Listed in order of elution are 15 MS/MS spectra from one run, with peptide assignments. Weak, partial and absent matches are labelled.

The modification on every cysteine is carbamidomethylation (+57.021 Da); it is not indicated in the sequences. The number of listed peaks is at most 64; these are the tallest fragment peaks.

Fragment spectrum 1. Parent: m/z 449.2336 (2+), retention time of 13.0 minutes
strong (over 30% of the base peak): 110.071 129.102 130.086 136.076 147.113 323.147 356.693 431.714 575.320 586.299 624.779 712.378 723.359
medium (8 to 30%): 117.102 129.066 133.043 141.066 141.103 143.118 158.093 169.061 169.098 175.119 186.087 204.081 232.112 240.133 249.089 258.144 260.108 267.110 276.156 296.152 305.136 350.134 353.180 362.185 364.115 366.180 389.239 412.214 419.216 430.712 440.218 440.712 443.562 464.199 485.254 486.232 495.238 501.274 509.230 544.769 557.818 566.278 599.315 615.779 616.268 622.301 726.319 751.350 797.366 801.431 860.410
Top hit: GQHWLEK [firm, 98%]
Peaks accounted for: H immonium (110.071) | y1-H2O+ (129.102) | y1-NH3+ (130.086) | y1+ (147.113) | a2+ (158.093) | b2-NH3+ (169.061) | b2+ (186.087) | y2-H2O+ (258.144) | y2+ (276.156) | b3-H2O+ (305.136) | b3+ (323.147) | y5++ (356.693) | y3+ (389.239) | y6-NH3++ (412.214) | b4+ (509.230) | y4+ (575.320) | y5+ (712.378) | a6+ (723.359) | b6+ (751.350)

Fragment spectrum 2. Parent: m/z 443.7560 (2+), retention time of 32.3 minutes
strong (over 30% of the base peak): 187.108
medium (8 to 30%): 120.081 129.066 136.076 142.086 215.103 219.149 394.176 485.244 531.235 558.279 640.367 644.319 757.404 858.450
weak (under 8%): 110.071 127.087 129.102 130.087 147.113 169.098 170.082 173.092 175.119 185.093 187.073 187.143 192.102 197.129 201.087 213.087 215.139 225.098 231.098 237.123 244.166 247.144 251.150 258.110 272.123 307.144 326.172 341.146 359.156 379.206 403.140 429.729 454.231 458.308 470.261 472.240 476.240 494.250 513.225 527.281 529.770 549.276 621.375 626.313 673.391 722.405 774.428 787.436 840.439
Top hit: VFLGPEPK [good, 95%]
Peaks accounted for: F immonium (120.081) | y1-H2O+ (129.102) | y1-NH3+ (130.087) | y1+ (147.113) | a2+ (219.149) | y2+ (244.166) | b2+ (247.144) | y4+ (470.261) | y5+ (527.281) | y6+ (640.367) | y7+ (787.436)

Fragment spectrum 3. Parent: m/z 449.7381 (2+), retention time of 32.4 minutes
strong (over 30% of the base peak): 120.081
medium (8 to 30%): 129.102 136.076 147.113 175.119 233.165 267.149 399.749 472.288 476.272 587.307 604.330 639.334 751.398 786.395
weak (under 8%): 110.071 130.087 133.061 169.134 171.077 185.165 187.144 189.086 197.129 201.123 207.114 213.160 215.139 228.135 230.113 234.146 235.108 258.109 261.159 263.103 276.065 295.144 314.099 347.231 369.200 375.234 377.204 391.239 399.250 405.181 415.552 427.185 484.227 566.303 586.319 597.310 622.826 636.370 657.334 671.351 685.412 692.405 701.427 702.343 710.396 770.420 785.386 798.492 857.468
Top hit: FFQELSK [good, 90%]
Peaks accounted for: F immonium (120.081) | y1-H2O+ (129.102) | y1-NH3+ (130.087) | y1+ (147.113) | internal-LS (201.123) | internal-QE-CO (230.113) | y2+ (234.146) | internal-QE (258.109) | a2+ (267.149) | b2+ (295.144) | y3+ (347.231) | internal-FQE (405.181) | y4+ (476.272) | y5-H2O+ (586.319) | y5-NH3+ (587.307) | y5+ (604.330) | y6+ (751.398)

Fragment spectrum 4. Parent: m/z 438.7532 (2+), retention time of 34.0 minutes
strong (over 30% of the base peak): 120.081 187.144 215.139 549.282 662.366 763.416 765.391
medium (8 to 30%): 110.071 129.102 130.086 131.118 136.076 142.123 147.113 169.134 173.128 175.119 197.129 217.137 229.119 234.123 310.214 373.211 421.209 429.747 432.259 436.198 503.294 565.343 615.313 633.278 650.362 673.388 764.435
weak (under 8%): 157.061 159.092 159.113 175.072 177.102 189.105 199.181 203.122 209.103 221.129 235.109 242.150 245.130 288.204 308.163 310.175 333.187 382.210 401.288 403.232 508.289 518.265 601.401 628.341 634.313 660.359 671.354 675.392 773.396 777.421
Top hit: ITILCTR [good, 95%]
Peaks accounted for: y1+ (175.119) | a2+ (187.144) | b2-H2O+ (197.129) | b2+ (215.139) | b3-H2O+ (310.214) | y6++ (382.210) | precursor-H2O++ (429.747) | y3+ (436.198) | y4+ (549.282) | y5+ (662.366) | y6+ (763.416)

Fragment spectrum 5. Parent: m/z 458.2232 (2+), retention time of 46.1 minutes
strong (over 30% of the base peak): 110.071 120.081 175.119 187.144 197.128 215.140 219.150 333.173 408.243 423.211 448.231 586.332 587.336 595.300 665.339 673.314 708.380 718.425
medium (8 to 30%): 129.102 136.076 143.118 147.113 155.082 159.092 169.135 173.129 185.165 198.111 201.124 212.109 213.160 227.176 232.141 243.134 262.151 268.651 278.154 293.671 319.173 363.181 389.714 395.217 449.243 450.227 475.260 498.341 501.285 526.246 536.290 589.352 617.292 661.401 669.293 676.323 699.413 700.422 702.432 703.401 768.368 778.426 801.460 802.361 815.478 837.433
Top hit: LEFYMGR [good, 95%]
Peaks accounted for: F immonium (120.081) | Y immonium (136.076) | y1+ (175.119) | a2+ (215.140) | y2+ (232.141) | b2+ (243.134) | y3+ (363.181) | y4+ (526.246) | y5+ (673.314) | y6+ (802.361)

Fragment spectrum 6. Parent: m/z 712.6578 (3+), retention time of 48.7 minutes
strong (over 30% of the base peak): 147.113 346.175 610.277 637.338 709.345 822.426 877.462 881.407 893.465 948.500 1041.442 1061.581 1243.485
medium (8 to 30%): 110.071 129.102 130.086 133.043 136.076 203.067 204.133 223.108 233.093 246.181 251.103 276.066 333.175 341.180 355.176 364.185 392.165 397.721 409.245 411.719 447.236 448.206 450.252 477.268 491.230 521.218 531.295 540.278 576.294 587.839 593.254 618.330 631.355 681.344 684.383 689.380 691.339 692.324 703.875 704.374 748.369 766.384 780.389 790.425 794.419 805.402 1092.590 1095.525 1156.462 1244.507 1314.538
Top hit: QAHLCVLASN(+0.98)CDEPMYVK [firm, 99%]
Peaks accounted for: H immonium (110.071) | y1-H2O+ (129.102) | y1-NH3+ (130.086) | C(cam) immonium (133.043) | Y immonium (136.076) | y1+ (147.113) | internal-SN(+0.98) (203.067) | y2+ (246.181) | internal-N(+0.98)C (276.066) | b6-H2O++ (346.175) | b6++ (355.176) | internal-PMY (392.165) | y3+ (409.245) | b7++ (411.719) | b8++ (447.236) | b4+ (450.252) | internal-PMYV (491.230) | y8++ (521.218) | y4+ (540.278) | b5-NH3+ (593.254) | b5+ (610.277) | y5+ (637.338) | b6-H2O+ (691.339) | b6-NH3+ (692.324) | b6+ (709.345) | y6-H2O+ (748.369) | y6+ (766.384) | b7-NH3+ (805.402) | b7+ (822.426) | y7+ (881.407) | b8+ (893.465) | y8+ (1041.442) | b10+ (1095.525) | y9+ (1156.462) | y10+ (1243.485) | y11+ (1314.538)

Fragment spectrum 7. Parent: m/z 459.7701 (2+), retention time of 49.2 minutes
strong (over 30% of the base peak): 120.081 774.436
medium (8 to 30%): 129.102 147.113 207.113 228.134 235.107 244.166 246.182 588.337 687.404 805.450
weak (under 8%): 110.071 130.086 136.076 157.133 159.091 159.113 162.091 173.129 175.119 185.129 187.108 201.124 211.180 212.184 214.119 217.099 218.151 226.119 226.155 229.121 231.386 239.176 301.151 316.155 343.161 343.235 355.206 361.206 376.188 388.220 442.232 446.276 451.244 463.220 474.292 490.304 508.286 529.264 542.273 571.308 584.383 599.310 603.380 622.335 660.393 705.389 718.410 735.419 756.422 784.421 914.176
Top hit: ISDLFVPK [firm, 99%]
Peaks accounted for: F immonium (120.081) | y1-H2O+ (129.102) | y1-NH3+ (130.086) | y1+ (147.113) | a2+ (173.129) | b2+ (201.124) | y2-H2O+ (226.155) | y2+ (244.166) | b3+ (316.155) | y3+ (343.235) | internal-DLF (376.188) | internal-SDLF (463.220) | y4+ (490.304) | y6+ (718.410) | y7+ (805.450)

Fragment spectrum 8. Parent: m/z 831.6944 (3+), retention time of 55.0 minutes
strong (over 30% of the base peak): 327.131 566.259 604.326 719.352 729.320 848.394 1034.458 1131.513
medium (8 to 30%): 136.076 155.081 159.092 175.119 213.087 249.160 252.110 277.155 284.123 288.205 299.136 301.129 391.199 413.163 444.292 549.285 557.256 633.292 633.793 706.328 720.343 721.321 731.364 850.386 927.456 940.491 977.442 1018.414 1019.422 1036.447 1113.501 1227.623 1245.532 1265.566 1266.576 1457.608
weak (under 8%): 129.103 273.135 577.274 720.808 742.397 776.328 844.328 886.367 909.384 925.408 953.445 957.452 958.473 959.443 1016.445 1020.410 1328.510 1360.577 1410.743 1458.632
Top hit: YLNWESDQPDNPGEEN(+0.98)CGVIR [firm, 99%]
Peaks accounted for: Y immonium (136.076) | internal-PG (155.081) | W immonium (159.092) | y1+ (175.119) | internal-PD (213.087) | a2+ (249.160) | internal-NW-CO (273.135) | b2+ (277.155) | internal-PGE (284.123) | y2+ (288.205) | internal-NW (301.129) | internal-PDN (327.131) | b3+ (391.199) | y4+ (444.292) | a4+ (549.285) | y10-H2O++ (557.256) | y10++ (566.259) | b4+ (577.274) | y5+ (604.326) | b5+ (706.328) | y6+ (719.352) | y13-NH3++ (720.808) | y13++ (729.320) | b6-NH3+ (776.328) | y7+ (848.394) | y8+ (977.442) | y9-H2O+ (1016.445) | b8-H2O+ (1018.414) | b8-NH3+ (1019.422) | y9+ (1034.458) | b8+ (1036.447) | y10-H2O+ (1113.501) | y10+ (1131.513) | y12+ (1360.577)

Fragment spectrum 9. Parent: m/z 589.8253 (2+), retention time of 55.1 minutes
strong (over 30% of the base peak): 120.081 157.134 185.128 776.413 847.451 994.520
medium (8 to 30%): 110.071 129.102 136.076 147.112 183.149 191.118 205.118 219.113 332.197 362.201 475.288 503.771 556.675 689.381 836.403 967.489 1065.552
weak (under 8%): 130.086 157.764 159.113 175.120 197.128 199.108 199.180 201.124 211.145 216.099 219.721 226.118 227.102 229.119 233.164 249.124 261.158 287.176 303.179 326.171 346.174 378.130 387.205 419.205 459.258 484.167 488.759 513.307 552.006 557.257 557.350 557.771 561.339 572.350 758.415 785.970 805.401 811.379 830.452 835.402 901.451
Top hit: LAFASVDLTNK [firm, 99%]
Peaks accounted for: F immonium (120.081) | y1-H2O+ (129.102) | y1-NH3+ (130.086) | y1+ (147.112) | a2+ (157.134) | b2+ (185.128) | internal-AF-CO (191.118) | internal-DL-CO (201.124) | internal-TN (216.099) | internal-AF (219.113) | internal-DL (229.119) | y2+ (261.158) | b3+ (332.197) | y3+ (362.201) | y4+ (475.288) | y9-H2O++ (488.759) | y6+ (689.381) | y7+ (776.413) | y8+ (847.451) | y9+ (994.520) | y10+ (1065.552)

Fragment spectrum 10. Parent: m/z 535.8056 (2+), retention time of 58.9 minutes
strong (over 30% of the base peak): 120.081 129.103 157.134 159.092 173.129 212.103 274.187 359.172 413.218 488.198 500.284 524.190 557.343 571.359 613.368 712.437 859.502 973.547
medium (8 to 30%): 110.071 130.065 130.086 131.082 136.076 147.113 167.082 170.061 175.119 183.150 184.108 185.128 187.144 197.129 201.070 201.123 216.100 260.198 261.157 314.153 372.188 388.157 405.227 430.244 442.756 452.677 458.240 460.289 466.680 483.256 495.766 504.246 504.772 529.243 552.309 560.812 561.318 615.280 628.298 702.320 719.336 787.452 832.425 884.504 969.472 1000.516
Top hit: PNFVIPEVR [firm, 99%]
Peaks accounted for: F immonium (120.081) | y1+ (175.119) | a2+ (184.108) | b2+ (212.103) | y2+ (274.187) | b3+ (359.172) | a4+ (430.244) | b4+ (458.240) | y4-NH3+ (483.256) | y4+ (500.284) | y5+ (613.368) | y6+ (712.437) | y7+ (859.502) | y8+ (973.547)

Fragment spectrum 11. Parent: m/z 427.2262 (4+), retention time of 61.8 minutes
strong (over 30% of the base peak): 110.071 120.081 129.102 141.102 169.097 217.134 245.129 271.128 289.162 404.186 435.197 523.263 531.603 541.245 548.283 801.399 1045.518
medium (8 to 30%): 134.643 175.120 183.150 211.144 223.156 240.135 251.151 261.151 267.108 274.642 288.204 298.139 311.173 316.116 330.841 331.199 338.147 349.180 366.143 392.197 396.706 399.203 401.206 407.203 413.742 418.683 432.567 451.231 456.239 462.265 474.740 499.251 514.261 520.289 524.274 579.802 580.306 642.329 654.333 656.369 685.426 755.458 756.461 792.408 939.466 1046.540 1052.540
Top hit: LPAEHIPFFLHN(+0.98)NR [good, 95%]
Peaks accounted for: H immonium (110.071) | F immonium (120.081) | internal-PA-CO (141.102) | internal-PA (169.097) | y1+ (175.120) | a2+ (183.150) | b2+ (211.144) | internal-PF-CO (217.134) | internal-HI-CO (223.156) | internal-PF (245.129) | internal-HI (251.151) | internal-EH (267.108) | y4++ (271.128) | b5++ (274.642) | y2+ (289.162) | internal-PAE (298.139) | internal-AEH (338.147) | y8+++ (349.180) | internal-PFF (392.197) | y6++ (401.206) | y3+ (404.186) | y10+++ (432.567) | internal-PAEH (435.197) | internal-AEHI (451.231) | y7++ (474.740) | y12+++ (499.251) | a5+ (520.289) | y8++ (523.263) | y13+++ (531.603) | y4+ (541.245) | b5+ (548.283) | y9++ (579.802) | y9++ iso1 (580.306) | y5+ (654.333) | y6+ (801.399) | y8+ (1045.518) | b9+ (1052.540)

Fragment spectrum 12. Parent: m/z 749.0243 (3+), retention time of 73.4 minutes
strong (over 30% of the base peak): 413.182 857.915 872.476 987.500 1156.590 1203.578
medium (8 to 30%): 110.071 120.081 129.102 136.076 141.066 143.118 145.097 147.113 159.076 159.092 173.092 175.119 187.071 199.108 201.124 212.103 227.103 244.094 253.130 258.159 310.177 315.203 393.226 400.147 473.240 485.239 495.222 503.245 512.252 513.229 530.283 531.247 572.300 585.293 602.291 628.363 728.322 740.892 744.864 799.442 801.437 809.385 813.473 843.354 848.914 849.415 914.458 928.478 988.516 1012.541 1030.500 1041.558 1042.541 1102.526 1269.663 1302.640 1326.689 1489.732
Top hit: ADGSSLPEWVTDN(+0.98)AGTLHFAR [firm, 99%]
Peaks accounted for: H immonium (110.071) | F immonium (120.081) | a2+ (159.076) | W immonium (159.092) | y1+ (175.119) | b2+ (187.071) | internal-PE-CO (199.108) | internal-SL (201.124) | internal-PE (227.103) | b3+ (244.094) | y3+ (393.226) | b5-H2O+ (400.147) | internal-PEW (413.182) | a6+ (503.245) | internal-PEWV (512.252) | b6-H2O+ (513.229) | y4+ (530.283) | b6+ (531.247) | y11++ (602.291) | internal-PEWVTD (728.322) | y13++ (744.864) | y7+ (801.437) | y14++ (809.385) | y15-H2O++ (848.914) | y15-H2O++ iso1 (849.415) | y15++ (857.915) | y8+ (872.476) | y16++ (914.458) | y9+ (987.500) | y10+ (1102.526) | y11+ (1203.578) | y12+ (1302.640)

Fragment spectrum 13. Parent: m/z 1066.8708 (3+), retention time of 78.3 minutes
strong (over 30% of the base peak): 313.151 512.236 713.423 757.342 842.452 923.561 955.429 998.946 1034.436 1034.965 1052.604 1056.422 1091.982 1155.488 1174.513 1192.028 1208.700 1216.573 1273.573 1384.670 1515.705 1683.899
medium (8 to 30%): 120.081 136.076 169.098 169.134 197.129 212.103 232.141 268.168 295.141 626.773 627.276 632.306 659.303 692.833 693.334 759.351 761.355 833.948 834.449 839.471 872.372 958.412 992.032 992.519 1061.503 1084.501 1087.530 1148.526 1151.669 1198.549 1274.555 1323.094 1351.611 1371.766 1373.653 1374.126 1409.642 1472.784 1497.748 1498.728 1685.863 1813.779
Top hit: KDEGLTN(+0.98)GGTLEPAMPNTYGVEPLPQEVLK [fair, 80%]
Peaks accounted for: Y immonium (136.076) | internal-PA (169.098) | internal-PN (212.103) | internal-PNT-H2O (295.141) | internal-PNT (313.151) | internal-PNTYGV (632.306) | b14++ (692.833) | b14++ iso1 (693.334) | y6+ (713.423) | b7+ (759.351) | y15-NH3++ (833.948) | y15-NH3++ iso1 (834.449) | y15++ (842.452) | y8+ (923.561) | y18++ (992.032) | y9+ (1052.604) | b11+ (1087.530) | y10+ (1151.669) | b12-H2O+ (1198.549) | y11+ (1208.700) | b12+ (1216.573) | y12+ (1371.766) | b14+ (1384.670) | b15+ (1515.705) | y15+ (1683.899)

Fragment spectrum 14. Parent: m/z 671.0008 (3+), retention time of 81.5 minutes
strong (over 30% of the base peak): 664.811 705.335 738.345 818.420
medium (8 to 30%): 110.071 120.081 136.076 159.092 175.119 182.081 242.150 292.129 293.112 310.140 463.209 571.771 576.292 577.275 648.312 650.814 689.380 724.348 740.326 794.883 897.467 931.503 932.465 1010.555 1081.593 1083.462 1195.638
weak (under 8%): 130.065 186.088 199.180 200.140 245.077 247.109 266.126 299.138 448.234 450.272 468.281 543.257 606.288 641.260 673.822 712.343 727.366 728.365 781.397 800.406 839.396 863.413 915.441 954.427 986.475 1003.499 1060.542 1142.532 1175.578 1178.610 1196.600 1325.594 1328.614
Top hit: HQNPGHTLEAGWFLLQY [firm, 99%]
Peaks accounted for: H immonium (110.071) | F immonium (120.081) | Y immonium (136.076) | W immonium (159.092) | y1+ (182.081) | b2+ (266.126) | y2-H2O+ (292.129) | y2-NH3+ (293.112) | y2+ (310.140) | b10++ (543.257) | b11++ (571.771) | b12++ (664.811) | b13++ (738.345) | b14++ (794.883) | b11+ (1142.532) | b12+ (1328.614)

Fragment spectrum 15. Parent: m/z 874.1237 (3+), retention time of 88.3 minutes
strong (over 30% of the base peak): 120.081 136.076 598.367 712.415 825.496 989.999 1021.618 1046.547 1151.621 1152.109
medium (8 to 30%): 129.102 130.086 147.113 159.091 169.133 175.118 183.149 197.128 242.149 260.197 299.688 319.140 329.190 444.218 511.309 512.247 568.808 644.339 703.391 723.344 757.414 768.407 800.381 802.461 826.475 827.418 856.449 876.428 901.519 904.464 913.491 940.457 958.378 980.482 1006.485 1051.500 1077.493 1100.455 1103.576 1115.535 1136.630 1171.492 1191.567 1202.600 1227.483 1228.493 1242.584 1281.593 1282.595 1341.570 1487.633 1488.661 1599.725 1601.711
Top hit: FGNPLLVQDVESYDPVLNPVLNR + a sodium ion in place of a proton (+21.982 Da) (site open) [good, 90%]
Peaks accounted for: F immonium (120.081) | Y immonium (136.076) | internal-PV-CO (169.133) | y1+ (175.118) | internal-PV (197.128) | y5++ (299.688) | b3+ (319.140) | y9++ (511.309) | b5-NH3+ (512.247) | y5+ (598.367) | y6+ (712.415) | y7+ (825.496) | y15++ (876.428) | y16++ (940.457) | y17++ (989.999) | y9+ (1021.618) | y18++ (1046.547) | y10+ (1136.630) | y20++ (1151.621) | b14+ (1599.725)

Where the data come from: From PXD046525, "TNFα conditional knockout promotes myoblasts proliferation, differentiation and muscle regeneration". organism=Mus musculus. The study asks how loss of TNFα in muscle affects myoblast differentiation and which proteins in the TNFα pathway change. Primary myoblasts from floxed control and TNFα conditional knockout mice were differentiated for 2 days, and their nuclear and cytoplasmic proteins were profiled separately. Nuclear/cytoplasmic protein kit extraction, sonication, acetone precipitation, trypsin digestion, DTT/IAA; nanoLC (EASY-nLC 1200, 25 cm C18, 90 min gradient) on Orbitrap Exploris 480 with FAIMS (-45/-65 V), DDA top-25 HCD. The sample: material: primary myoblasts; genotype: floxed control (Tnf flox); time: 2 days differentiation; extract: cytoplasmic protein fraction. The peptides result from digestion with trypsin. Instrument = Orbitrap Exploris 480; fragmentation = HCD.